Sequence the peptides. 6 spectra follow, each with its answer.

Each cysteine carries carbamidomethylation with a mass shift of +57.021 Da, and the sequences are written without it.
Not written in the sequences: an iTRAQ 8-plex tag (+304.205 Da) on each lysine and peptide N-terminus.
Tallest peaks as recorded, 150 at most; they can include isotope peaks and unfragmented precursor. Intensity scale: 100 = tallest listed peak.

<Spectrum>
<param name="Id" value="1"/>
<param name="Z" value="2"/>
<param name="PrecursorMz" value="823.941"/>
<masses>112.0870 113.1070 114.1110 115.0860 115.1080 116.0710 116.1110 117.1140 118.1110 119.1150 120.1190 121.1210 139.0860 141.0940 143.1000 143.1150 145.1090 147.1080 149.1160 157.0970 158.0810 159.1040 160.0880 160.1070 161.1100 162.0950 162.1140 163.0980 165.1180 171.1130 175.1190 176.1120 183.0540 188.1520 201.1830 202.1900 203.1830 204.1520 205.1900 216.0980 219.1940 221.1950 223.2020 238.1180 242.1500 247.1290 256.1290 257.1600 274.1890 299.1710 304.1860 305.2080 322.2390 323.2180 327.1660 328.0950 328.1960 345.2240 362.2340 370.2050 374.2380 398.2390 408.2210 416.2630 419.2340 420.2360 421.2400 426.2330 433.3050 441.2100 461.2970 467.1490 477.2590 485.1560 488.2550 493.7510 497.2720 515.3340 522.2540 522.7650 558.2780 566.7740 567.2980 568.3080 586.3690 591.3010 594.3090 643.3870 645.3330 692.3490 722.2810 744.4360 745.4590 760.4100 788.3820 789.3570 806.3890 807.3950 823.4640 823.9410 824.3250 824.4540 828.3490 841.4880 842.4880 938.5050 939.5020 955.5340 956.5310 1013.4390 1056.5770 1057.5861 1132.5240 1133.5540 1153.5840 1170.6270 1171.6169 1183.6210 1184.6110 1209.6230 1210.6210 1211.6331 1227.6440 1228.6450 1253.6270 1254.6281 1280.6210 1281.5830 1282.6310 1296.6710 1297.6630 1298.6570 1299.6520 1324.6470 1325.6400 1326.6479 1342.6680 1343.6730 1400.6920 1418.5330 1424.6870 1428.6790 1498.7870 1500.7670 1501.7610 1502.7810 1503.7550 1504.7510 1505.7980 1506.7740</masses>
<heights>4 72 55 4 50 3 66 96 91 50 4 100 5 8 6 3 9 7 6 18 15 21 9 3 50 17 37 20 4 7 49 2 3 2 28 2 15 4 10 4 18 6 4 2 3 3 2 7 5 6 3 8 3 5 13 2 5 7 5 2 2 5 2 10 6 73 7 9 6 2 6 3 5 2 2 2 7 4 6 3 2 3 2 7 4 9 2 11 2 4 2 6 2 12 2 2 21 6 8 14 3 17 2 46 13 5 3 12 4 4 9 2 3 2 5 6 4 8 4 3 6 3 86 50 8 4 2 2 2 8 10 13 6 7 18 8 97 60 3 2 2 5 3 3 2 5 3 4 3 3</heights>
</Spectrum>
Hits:
- N(deam)GNTNPTGAVAAVR, probability 99%
Calculated monoisotopic mass: 1645.8691 Da
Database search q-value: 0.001
Taxon: Phaeodactylum tricornutum
Stretches of unproven order: none
Peak assignments: y1 at 175.1190, y2 at 274.1890, y3 at 345.2240, y4 at 416.2630, y5 at 515.3340, y6 at 586.3690, y7 at 643.3870, y8 at 744.4360, y9 at 841.4880, y10 at 955.5340, y11 at 1056.5770, y12 at 1170.6270, y13 at 1227.6440, b1 at 420.2360, b2 at 477.2590, b3 at 591.3010, b4 at 692.3490, b5 at 806.3890, y2-NH3 at 257.1600, y3-NH3 at 328.1960, y10-NH3 at 938.5050, y12-NH3 at 1153.5840, y13-H2O at 1209.6230, y13-NH3 at 1210.6210, b5-H2O at 788.3820, b5-NH3 at 789.3570, prec++ at 823.9410, internal-PTG-H2O at 238.1180, internal-AVA at 242.1500, internal-PTG at 256.1290, internal-GAVA at 299.1710, internal-PTGA at 327.1660, internal-PTGAV at 426.2330, internal-PTGAVA at 497.2720, immonium R-NH3 at 112.0870, tag reporter at 113.1070, tag reporter at 114.1110, tag reporter at 115.1080, tag reporter at 116.1110, tag reporter at 117.1140, tag reporter at 118.1110, tag reporter at 119.1150, tag reporter at 120.1190, tag reporter at 121.1210, b1 13C at 421.2400, b5 13C at 807.3950, y9 13C at 842.4880, y10-NH3 13C at 939.5020, y10 13C at 956.5310, y11 13C at 1057.5861, y13-NH3 13C at 1211.6331, y13 13C at 1228.6450

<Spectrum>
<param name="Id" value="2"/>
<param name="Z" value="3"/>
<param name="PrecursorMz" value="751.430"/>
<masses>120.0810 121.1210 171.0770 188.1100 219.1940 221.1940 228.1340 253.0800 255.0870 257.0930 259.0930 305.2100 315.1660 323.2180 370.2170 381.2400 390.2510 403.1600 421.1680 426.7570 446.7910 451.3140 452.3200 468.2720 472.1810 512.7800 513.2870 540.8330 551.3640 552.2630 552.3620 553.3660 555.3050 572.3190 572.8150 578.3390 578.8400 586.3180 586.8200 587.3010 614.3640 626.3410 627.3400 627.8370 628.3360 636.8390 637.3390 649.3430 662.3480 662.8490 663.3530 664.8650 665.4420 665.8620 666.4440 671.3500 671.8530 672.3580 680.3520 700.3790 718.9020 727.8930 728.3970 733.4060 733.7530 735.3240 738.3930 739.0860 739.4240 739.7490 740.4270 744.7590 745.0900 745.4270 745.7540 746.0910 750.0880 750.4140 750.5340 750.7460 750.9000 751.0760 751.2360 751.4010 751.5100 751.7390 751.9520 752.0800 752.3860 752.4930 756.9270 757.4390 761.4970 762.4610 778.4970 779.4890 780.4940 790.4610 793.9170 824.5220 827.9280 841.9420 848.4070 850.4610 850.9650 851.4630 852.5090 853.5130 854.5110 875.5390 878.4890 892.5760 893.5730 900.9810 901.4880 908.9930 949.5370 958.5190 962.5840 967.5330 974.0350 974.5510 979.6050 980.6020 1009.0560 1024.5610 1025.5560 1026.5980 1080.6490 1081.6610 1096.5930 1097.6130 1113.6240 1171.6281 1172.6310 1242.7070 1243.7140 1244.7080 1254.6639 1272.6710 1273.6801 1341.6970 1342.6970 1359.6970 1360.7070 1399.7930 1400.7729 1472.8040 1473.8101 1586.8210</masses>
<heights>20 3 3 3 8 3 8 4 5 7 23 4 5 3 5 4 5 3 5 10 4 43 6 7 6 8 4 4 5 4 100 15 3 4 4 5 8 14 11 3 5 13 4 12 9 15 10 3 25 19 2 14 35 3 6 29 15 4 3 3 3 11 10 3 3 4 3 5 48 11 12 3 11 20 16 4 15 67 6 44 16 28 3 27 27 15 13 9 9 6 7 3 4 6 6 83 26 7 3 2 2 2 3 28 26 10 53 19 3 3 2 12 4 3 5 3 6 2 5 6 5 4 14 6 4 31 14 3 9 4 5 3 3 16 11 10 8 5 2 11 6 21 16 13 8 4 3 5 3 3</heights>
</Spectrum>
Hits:
- YSALIN(deam)GFTSINLTK picked at isotope +1, probability 90%
Calculated monoisotopic mass: 2250.2721 Da
Taxon: Phaeodactylum tricornutum
Stretches of unproven order: none
Peak assignments: y1 at 451.3140, y2 at 552.3620, y3 at 665.4420, y4 at 779.4890, y4++ at 390.2510, y5 at 892.5760, y5++ at 446.7910, y6 at 979.6050, y7 at 1080.6490, y7++ at 540.8330, y8++ at 614.3640, y10++ at 700.3790, y11++ at 756.9270, b1 at 468.2720, b2 at 555.3050, b3 at 626.3410, b4 at 739.4240, b5 at 852.5090, b6 at 967.5330, b7 at 1024.5610, b8 at 1171.6281, b9 at 1272.6710, b10 at 1359.6970, b11 at 1472.8040, b12 at 1586.8210, y4-NH3 at 762.4610, y4-H2O++ at 381.2400, y5-NH3 at 875.5390, y6-NH3 at 962.5840, b6-H2O at 949.5370, b9-H2O at 1254.6639, b10-H2O at 1341.6970, prec-H2O+++ at 745.0900, prec-NH3+++ at 745.4270, internal-IN at 228.1340, internal-SIN at 315.1660, internal-N(deam)GFT at 421.1680, whole tag at 305.2100, tag reporter at 121.1210, y1 13C at 452.3200, y2 13C at 553.3660, b3 13C at 627.3400, y3 13C at 666.4440, b4 13C at 740.4270, y4 13C at 780.4940, b5 13C at 853.5130, b5 13C2 at 854.5110, y5 13C at 893.5730, y6 13C at 980.6020, b7 13C at 1025.5560, y7 13C at 1081.6610, b8 13C at 1172.6310, b9 13C at 1273.6801, b10-H2O 13C at 1342.6970, b10 13C at 1360.7070, b11 13C at 1473.8101

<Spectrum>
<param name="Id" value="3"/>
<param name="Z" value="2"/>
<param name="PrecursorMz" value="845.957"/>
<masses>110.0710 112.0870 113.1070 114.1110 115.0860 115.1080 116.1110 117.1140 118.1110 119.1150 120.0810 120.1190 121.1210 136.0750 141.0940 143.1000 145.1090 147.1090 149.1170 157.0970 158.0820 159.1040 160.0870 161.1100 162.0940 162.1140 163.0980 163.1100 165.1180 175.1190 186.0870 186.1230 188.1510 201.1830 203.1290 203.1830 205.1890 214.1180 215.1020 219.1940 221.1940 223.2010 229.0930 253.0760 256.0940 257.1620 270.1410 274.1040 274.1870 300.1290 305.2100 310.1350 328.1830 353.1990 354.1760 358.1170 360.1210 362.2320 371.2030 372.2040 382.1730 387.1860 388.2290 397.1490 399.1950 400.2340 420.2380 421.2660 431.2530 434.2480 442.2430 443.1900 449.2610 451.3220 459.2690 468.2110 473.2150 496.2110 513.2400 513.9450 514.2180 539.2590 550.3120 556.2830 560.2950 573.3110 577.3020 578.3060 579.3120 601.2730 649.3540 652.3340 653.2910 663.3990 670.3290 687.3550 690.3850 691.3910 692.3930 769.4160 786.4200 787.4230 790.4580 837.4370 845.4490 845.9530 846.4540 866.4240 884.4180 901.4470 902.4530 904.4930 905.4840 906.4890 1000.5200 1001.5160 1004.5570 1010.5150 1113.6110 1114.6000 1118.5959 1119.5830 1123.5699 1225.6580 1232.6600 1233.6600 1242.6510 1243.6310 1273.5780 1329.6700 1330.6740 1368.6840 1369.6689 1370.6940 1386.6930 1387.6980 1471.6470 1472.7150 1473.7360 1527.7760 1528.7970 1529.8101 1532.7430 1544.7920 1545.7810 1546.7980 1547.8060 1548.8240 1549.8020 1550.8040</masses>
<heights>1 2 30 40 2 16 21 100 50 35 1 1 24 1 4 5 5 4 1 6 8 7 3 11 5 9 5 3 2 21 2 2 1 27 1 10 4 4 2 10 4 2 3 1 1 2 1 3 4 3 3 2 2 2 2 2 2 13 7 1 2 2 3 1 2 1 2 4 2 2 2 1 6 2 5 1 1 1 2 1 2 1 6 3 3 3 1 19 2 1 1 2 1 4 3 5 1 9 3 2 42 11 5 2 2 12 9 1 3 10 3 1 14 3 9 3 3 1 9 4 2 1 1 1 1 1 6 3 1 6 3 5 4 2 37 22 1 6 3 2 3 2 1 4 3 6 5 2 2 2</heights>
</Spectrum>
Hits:
- GSEIVDVNNANVR, probability 99%
Calculated monoisotopic mass: 1689.8953 Da
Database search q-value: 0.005
Taxon: Phaeodactylum tricornutum
Stretches of unproven order: none
Peak assignments: y1 at 175.1190, y2 at 274.1870, y3 at 388.2290, y4 at 459.2690, y5 at 573.3110, y6 at 687.3550, y7 at 786.4200, y8 at 901.4470, y9 at 1000.5200, y10 at 1113.6110, y11 at 1242.6510, y12 at 1329.6700, b1 at 362.2320, b2 at 449.2610, b3 at 578.3060, b4 at 691.3910, b5 at 790.4580, b6 at 905.4840, b7 at 1004.5570, b8 at 1118.5959, y2-NH3 at 257.1620, y3-NH3 at 371.2030, y4-NH3 at 442.2430, y5-NH3 at 556.2830, y6-NH3 at 670.3290, y8-NH3 at 884.4180, b2-H2O at 431.2530, b3-H2O at 560.2950, a2 at 421.2660, a3 at 550.3120, a4 at 663.3990, prec-NH3++ at 837.4370, prec++ at 845.9530, internal-NA at 186.0870, internal-VN-CO at 186.1230, internal-VN at 214.1180, internal-VD at 215.1020, internal-NN at 229.0930, internal-NNA at 300.1290, internal-VNNA at 399.1950, internal-DVNN at 443.1900, immonium R-NH3 at 112.0870, whole tag at 305.2100, tag reporter at 113.1070, tag reporter at 114.1110, tag reporter at 115.1080, tag reporter at 116.1110, tag reporter at 117.1140, tag reporter at 118.1110, tag reporter at 119.1150, tag reporter at 120.1190, tag reporter at 121.1210, y3-NH3 13C at 372.2040, b3 13C at 579.3120, b4 13C at 692.3930, y7 13C at 787.4230, prec++ 13C at 846.4540, y8 13C at 902.4530, b6 13C at 906.4890, y9 13C at 1001.5160, y12 13C at 1330.6740

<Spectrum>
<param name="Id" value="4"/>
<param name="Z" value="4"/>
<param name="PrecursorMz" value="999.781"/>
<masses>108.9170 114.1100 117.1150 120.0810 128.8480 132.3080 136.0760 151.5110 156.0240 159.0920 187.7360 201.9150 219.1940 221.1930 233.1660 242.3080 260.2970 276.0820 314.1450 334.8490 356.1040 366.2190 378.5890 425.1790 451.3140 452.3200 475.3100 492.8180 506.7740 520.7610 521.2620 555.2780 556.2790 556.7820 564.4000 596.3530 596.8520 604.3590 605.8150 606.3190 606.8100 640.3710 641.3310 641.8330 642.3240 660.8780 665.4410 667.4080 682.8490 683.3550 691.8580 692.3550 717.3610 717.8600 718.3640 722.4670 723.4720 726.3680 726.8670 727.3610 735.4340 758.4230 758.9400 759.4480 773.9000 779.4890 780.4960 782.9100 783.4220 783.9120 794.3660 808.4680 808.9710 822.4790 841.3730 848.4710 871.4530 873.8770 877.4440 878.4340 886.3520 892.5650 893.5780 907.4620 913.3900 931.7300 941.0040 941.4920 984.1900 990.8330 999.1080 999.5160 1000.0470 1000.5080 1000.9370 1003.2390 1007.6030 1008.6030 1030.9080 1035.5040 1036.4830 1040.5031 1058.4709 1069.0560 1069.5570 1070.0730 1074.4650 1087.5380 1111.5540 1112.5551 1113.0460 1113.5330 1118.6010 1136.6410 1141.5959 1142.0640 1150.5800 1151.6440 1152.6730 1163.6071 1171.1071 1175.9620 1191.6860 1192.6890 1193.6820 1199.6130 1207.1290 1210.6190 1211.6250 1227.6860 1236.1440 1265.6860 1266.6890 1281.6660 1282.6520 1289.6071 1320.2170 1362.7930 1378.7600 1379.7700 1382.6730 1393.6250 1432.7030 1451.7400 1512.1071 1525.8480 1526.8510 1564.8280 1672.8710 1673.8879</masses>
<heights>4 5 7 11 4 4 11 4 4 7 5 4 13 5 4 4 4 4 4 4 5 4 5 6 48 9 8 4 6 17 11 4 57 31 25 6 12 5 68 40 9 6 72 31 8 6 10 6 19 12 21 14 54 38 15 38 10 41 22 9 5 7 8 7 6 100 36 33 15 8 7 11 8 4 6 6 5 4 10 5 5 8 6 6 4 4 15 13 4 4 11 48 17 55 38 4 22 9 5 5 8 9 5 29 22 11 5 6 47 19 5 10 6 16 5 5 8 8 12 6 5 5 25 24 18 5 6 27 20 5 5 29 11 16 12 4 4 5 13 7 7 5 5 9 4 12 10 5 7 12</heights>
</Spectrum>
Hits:
- AVEGTDYAVATSLLQGANAWFFIEEDIGGTLK picked at isotope +1, probability 98%
Calculated monoisotopic mass: 3994.0825 Da
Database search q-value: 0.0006
Taxon: Phaeodactylum tricornutum
Stretches of unproven order: A1-V2, G4-D6, T11-L13, Q15-W20
Peak assignments: y1 at 451.3140, y2 at 564.4000, y3 at 665.4410, y4 at 722.4670, y5 at 779.4890, y6 at 892.5650, y7 at 1007.6030, y8 at 1136.6410, y9 at 1265.6860, y10 at 1378.7600, y11 at 1525.8480, y12 at 1672.8710, y18++ at 1150.5800, y19++ at 1207.1290, b2 at 475.3100, b3 at 604.3590, b6 at 877.4440, b7 at 1040.5031, b8 at 1111.5540, b9 at 1210.6190, b10 at 1281.6660, y18-H2O++ at 1141.5959, y18-NH3++ at 1142.0640, b12-H2O at 1451.7400, b13-H2O at 1564.8280, prec++++ at 999.5160, internal-GANA at 314.1450, immonium Y at 136.0760, immonium W at 159.0920, tag reporter at 114.1100, tag reporter at 117.1150, y1 13C at 452.3200, y4 13C at 723.4720, y5 13C at 780.4960, y7 13C at 1008.6030, b8 13C at 1112.5551, b9 13C at 1211.6250, y9 13C at 1266.6890, y10 13C at 1379.7700, y11 13C at 1526.8510, y12 13C at 1673.8879

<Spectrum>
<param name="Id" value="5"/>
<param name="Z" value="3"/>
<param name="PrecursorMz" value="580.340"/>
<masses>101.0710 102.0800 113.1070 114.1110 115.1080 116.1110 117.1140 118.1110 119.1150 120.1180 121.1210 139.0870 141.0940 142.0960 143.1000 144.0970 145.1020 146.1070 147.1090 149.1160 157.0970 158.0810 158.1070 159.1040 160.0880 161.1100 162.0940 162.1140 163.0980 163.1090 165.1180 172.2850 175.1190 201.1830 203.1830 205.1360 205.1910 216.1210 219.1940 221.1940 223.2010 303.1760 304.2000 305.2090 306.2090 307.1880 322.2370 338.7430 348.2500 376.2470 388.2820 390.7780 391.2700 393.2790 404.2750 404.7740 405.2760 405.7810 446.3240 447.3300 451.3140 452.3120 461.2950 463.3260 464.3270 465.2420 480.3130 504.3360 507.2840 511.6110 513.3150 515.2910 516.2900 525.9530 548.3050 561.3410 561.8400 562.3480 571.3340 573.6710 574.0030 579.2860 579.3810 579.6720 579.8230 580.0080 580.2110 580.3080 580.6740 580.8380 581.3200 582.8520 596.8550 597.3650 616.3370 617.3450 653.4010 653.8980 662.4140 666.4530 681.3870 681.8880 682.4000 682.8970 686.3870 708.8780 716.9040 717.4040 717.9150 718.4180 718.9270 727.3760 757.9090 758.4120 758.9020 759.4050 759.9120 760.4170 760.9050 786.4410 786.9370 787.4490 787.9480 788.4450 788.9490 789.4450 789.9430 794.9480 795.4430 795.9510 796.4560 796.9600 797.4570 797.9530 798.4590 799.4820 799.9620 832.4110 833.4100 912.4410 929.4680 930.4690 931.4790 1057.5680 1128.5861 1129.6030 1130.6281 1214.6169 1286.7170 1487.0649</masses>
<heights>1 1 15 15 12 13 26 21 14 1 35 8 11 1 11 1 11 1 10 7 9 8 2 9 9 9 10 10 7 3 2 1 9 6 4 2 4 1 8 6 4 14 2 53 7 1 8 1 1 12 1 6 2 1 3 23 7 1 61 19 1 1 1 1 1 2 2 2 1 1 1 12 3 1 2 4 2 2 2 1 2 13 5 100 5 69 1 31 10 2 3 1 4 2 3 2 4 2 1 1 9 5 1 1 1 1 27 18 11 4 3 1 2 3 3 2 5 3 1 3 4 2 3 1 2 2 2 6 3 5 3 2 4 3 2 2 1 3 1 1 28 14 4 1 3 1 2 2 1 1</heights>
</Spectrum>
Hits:
- AKPSEALEQR picked at isotope +2, probability 99%
Calculated monoisotopic mass: 1736.0042 Da
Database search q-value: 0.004
Taxon: Phaeodactylum tricornutum
Stretches of unproven order: S4-E5
Peak assignments: y1 at 175.1190, y2 at 303.1760, y5 at 616.3370, y7 at 832.4110, y8 at 929.4680, y8++ at 465.2420, y9++ at 681.3870, b1 at 376.2470, b2++ at 404.7740, b5++ at 561.3410, b6++ at 596.8550, b7++ at 653.4010, y6-H2O at 727.3760, y8-NH3 at 912.4410, a1 at 348.2500, prec-H2O+++ at 573.6710, prec-NH3+++ at 574.0030, prec+++ at 579.6720, immonium Q at 101.0710, whole tag at 305.2090, tag reporter at 113.1070, tag reporter at 114.1110, tag reporter at 115.1080, tag reporter at 116.1110, tag reporter at 117.1140, tag reporter at 118.1110, tag reporter at 119.1150, tag reporter at 120.1180, tag reporter at 121.1210, whole tag 13C at 306.2090, b2++ 13C at 405.2760, b2++ 13C2 at 405.7810, b5++ 13C at 561.8400, prec+++ 13C at 580.0080, y5 13C at 617.3450, b7++ 13C at 653.8980, y9++ 13C at 681.8880, y7 13C at 833.4100, y8 13C at 930.4690, y8 13C2 at 931.4790

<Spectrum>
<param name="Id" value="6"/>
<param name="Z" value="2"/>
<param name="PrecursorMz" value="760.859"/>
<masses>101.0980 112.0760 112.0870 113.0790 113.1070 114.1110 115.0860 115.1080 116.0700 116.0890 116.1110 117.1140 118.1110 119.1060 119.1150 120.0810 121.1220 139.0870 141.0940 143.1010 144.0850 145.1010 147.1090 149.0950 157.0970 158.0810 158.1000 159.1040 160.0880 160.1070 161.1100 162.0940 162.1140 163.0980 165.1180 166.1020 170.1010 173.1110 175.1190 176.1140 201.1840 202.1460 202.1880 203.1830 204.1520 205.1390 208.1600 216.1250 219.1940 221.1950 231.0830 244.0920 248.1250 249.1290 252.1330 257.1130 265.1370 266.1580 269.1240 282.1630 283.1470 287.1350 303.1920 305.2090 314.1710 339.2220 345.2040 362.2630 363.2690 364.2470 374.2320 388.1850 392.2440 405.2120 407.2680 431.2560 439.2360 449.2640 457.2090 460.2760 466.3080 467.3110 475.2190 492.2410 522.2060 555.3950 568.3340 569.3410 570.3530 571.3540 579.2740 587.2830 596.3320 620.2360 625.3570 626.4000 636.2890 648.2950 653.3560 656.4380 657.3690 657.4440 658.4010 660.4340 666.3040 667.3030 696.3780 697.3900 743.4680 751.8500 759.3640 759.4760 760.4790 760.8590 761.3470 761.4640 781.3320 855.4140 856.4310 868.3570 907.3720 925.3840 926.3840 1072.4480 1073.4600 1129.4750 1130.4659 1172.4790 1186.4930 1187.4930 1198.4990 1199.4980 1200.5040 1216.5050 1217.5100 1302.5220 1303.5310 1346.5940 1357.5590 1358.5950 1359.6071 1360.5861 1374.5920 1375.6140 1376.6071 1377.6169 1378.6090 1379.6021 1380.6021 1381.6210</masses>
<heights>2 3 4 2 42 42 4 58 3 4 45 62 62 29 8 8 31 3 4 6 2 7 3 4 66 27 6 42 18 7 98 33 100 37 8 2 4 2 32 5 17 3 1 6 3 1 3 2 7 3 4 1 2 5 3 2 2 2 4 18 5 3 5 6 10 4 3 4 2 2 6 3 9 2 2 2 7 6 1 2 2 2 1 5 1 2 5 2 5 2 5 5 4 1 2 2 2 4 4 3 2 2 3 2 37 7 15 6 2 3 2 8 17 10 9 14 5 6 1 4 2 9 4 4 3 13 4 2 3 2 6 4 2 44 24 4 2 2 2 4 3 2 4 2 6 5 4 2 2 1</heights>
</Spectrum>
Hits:
- SGFGSDSSSTER, probability 99%
Calculated monoisotopic mass: 1519.7057 Da
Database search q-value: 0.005
Taxon: Phaeodactylum tricornutum
Stretches of unproven order: T10-E11
Peak assignments: y1 at 175.1190, y3 at 405.2120, y4 at 492.2410, y5 at 579.2740, y6 at 666.3040, y7 at 781.3320, y8 at 868.3570, y9 at 925.3840, y10 at 1072.4480, y11 at 1129.4750, b1 at 392.2440, b2 at 449.2640, b3 at 596.3320, b4 at 653.3560, b6 at 855.4140, b11 at 1346.5940, y2-NH3 at 287.1350, y3-NH3 at 388.1850, y4-NH3 at 475.2190, y6-H2O at 648.2950, y9-H2O at 907.3720, b2-H2O at 431.2560, a1 at 364.2470, a3 at 568.3340, a4 at 625.3570, prec-H2O++ at 751.8500, prec++ at 760.8590, immonium R-NH3 at 112.0870, tag reporter at 113.1070, tag reporter at 114.1110, tag reporter at 115.1080, tag reporter at 116.1110, tag reporter at 117.1140, tag reporter at 118.1110, tag reporter at 119.1060, tag reporter at 119.1150, tag reporter at 121.1220, a3 13C at 569.3410, y6 13C at 667.3030, y9 13C at 926.3840, y10 13C at 1073.4600

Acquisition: The sample derives from Phaeodactylum tricornutum. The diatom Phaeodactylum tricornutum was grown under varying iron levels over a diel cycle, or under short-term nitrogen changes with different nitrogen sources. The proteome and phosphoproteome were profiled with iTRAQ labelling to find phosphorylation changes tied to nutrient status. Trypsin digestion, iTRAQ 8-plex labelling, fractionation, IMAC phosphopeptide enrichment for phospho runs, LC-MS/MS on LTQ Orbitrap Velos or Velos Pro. Proteolytic enzyme: trypsin. Data were collected on LTQ Orbitrap Velos.